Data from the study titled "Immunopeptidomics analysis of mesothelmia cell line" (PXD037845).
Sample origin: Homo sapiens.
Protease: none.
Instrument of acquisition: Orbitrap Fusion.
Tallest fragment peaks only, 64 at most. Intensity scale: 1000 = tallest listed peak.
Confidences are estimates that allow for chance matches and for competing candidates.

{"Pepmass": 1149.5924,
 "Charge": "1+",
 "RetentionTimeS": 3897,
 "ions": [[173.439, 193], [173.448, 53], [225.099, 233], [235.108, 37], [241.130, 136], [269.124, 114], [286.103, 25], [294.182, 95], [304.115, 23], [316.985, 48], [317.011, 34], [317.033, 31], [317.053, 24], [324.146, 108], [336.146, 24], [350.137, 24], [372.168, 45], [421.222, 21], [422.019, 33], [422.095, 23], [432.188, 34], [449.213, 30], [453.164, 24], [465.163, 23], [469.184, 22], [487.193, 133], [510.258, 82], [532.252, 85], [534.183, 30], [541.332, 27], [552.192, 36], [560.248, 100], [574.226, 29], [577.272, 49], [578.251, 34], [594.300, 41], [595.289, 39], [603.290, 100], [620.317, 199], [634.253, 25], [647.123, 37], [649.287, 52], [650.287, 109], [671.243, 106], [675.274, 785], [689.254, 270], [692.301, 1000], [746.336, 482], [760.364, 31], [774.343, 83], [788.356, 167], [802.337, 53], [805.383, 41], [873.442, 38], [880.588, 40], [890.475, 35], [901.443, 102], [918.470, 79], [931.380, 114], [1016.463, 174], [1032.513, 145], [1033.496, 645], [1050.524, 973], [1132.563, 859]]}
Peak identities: 692.301 b(5), 1132.563 precursor-17, 675.274 b(5)-17, 788.356 b(6)-17, 1032.513 b(8), 901.443 b(7)-17, 560.248 b(4)-17, 918.470 b(7), 577.272 b(4), 805.383 b(6), 890.475 a(7), 449.213 b(3), 421.222 a(3)
Call: REYQDLLNV - 98%
Modified residues: none
Elemental formula: C50H80N14O17
Theoretical neutral mass: 1148.5826 Da
Precursor mass error: +2.2 ppm
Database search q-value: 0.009
Measured neutral mass: 1148.585 Da
Order taken from the database: R1-Y3